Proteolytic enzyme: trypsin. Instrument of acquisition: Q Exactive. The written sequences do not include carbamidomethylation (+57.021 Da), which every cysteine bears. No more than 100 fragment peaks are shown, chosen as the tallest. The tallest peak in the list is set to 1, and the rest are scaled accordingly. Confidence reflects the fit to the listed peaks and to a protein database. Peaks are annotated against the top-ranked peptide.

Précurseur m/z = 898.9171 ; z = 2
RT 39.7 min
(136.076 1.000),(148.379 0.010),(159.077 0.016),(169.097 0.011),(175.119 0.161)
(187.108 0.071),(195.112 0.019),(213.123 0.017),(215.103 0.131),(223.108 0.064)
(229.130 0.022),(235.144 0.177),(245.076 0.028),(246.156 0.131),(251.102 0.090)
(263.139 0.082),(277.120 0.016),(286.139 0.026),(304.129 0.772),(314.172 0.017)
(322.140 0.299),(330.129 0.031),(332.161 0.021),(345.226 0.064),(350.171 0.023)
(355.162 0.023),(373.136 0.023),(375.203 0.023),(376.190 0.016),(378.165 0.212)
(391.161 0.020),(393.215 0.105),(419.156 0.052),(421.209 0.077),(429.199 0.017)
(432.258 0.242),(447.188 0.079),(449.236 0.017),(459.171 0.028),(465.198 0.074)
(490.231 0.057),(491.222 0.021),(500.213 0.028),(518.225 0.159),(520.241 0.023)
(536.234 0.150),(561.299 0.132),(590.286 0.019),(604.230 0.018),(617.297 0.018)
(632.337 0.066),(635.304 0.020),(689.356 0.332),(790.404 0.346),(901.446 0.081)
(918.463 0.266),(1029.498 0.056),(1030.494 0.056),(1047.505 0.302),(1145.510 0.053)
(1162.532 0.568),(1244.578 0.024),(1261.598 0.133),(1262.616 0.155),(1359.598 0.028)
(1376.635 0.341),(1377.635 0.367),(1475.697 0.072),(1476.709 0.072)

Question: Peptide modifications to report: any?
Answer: The answer is no.

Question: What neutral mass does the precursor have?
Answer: In daltons, 1795.820, from (m/z − 1.00728) × 2.

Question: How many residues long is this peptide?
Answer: Residues: 17.

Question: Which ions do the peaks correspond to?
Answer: {"136.076": "imm(Y)", "159.077": "b2", "169.097": "internal SV-18", "175.119": "y1", "187.108": "internal SV", "215.103": "internal VD", "223.108": "internal SY-28", "229.130": "y2-17", "235.144": "internal YV-28", "245.076": "internal DE", "246.156": "y2", "251.102": "internal SY", "263.139": "internal YV", "304.129": "b3-18", "314.172": "internal VDV", "322.140": "b3", "330.129": "internal DVD", "332.161": "internal SYV-18", "345.226": "y3", "350.171": "internal SYV", "373.136": "internal DEQ", "378.165": "internal YVD", "393.215": "a4", "421.209": "b4", "429.199": "internal VDVD", "432.258": "y4", "459.171": "internal DVDE", "465.198": "internal SYVD", "518.225": "b5-18", "536.234": "b5", "561.299": "y5", "617.297": "b6-18", "632.337": "y6", "635.304": "b6", "689.356": "y7", "790.404": "y8", "901.446": "y9-17", "918.463": "y9", "1029.498": "y10-18", "1030.494": "y10-18 iso1", "1047.505": "y10", "1145.510": "y11-17", "1162.532": "y11", "1244.578": "y12-17", "1261.598": "y12", "1262.616": "y12 iso1", "1359.598": "y13-17", "1376.635": "y13", "1377.635": "y13 iso1", "1475.697": "y14", "1476.709": "y14 iso1"}

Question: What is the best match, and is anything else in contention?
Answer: ASYVDVDEQTGAESVAR - 99%

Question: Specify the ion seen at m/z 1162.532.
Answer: The signal at m/z 1162.532 is annotated y11: the last 11 residues (DEQTGAESVAR), charge 1+.

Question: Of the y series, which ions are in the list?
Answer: y1, y2, y3, y4, y5, y6, y7, y8, y9, y10, y11, y12, y13 and y14.